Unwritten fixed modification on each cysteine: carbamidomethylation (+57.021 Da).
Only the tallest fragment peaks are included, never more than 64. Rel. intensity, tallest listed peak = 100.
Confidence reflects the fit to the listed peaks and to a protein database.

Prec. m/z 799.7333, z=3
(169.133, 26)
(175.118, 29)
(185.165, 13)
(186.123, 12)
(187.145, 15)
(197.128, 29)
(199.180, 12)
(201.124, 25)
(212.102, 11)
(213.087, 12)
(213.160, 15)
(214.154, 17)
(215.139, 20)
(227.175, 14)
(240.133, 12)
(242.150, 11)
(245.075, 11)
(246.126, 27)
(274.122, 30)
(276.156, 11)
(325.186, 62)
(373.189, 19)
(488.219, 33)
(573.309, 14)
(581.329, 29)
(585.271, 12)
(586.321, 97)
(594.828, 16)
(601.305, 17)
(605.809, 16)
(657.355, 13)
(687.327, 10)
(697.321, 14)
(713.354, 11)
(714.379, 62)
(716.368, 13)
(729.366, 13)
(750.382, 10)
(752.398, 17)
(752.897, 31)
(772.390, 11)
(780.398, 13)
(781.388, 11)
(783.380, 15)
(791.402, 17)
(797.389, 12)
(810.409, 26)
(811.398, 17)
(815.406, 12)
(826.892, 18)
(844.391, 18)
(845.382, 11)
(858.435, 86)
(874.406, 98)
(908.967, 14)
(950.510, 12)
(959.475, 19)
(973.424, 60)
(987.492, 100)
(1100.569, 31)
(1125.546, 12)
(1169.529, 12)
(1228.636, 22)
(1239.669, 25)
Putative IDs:
- CLVDIGADEPVQIICGAPNVEK | 99%
Modifications: only the fixed ones | Molecular formula: C102H169N27O35S2 | Calculated monoisotopic mass: 2396.1716 Da | Matched intensity: 60% | Cleavages seen: 15 of 21 | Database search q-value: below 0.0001 | Protein: Phenylalanine--tRNA ligase beta subunit (pheT, A0ABM5LZQ7) | Protein positions: 66-87 | Measured neutral mass: 2396.178 Da | Stretches of unproven order: C1-L2, G6-A7, P10-V11, P18-V20, E21-K22
Annotated peaks: 169.133 -> internal PV-CO, 185.165 -> internal LV-CO, 197.128 -> internal PV, 199.180 -> internal II-CO, 212.102 -> internal PN, 213.160 -> internal LV, 214.154 -> internal QI-CO, 227.175 -> internal II, 242.150 -> internal QI, 245.075 -> internal DE, 246.126 -> a2, 274.122 -> b2, 276.156 -> y2, 325.186 -> internal PVQ, 373.189 -> b3, 488.219 -> b4, 573.309 -> a5, 586.321 -> y5, 601.305 -> b5, 605.809 -> y11-H2O++, 657.355 -> y6, 714.379 -> y7, 729.366 -> b7, 844.391 -> b8, 874.406 -> y8, 973.424 -> b9, 987.492 -> y9, 1100.569 -> y10, 1169.529 -> b11, 1228.636 -> y11

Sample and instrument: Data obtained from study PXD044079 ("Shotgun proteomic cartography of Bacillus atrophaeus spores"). Species sampled: Bacillus atrophaeus ATCC 9372. The sample: strain: ATCC 9372; material: spores; extract: SDS-PAGE single band, trypsin digest. Enzyme used for proteolysis: trypsin. Spectra from Q Exactive HF.